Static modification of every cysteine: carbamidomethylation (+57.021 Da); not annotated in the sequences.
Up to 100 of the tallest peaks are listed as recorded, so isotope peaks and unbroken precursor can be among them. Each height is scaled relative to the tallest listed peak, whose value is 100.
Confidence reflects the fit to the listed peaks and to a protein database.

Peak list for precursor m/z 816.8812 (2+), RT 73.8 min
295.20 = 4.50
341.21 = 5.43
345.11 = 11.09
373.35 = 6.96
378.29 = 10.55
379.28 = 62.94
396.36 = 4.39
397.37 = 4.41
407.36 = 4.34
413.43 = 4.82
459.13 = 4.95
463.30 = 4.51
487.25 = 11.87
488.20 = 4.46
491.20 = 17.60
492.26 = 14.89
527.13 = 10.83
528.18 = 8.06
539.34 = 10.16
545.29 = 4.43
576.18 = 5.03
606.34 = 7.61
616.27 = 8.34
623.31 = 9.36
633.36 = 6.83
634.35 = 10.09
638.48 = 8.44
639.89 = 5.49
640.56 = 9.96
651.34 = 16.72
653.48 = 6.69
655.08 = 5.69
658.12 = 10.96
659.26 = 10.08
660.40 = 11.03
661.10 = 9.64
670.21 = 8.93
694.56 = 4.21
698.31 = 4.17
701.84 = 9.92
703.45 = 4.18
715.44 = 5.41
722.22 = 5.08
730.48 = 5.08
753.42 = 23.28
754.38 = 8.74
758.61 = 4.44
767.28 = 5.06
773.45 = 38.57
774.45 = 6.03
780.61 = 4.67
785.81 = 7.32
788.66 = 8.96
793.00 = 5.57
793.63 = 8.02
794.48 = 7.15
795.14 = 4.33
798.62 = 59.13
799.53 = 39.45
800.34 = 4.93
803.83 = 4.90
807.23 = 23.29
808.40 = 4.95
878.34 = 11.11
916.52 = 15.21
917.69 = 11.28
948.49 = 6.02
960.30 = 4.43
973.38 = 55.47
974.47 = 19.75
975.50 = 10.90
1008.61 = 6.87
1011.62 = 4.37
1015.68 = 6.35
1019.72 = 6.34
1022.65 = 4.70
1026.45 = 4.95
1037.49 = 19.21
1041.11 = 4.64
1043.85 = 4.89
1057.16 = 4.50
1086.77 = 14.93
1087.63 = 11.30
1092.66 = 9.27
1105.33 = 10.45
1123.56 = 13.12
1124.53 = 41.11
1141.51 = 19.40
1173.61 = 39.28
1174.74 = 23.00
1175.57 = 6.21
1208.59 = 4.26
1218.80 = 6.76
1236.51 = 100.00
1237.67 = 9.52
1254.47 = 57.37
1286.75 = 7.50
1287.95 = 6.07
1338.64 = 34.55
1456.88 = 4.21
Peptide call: YMTISDEWDIPEK[Label:13C(6)], confident
Modifications: a heavy SILAC label on K13
Formula: C67[13C]6H107N15O25S
Calculated mass: 1631.7485 Da
Error: -0.4 ppm
Matched intensity: 29%
Bonds covered: 7 of 12
Taxon: Mus musculus
Peak identities: {"295.20": "b2", "378.29": "b3-H2O", "379.28": "y3", "397.37": "y6++", "491.20": "b4-H2O", "1026.45": "b8", "1037.49": "y8", "1124.53": "y9", "1141.51": "b9", "1236.51": "b10-H2O", "1254.47": "b10", "1338.64": "y11"}

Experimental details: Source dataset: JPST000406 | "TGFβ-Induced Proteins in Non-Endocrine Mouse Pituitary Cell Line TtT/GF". The sample was taken from Mus musculus. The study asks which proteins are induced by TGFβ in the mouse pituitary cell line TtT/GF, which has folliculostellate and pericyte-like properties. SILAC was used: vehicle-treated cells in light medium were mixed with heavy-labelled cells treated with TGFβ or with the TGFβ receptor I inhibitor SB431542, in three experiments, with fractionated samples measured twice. The sample: strain: TtT/GF; material: cultured cells; silac mix: vehicle (light) and TGFβ (heavy); fraction: fraction 2. Cleaved with trypsin. The mass spectrometer used for acquisition was LTQ Orbitrap. The fragment scans are low resolution (about ±0.5 m/z).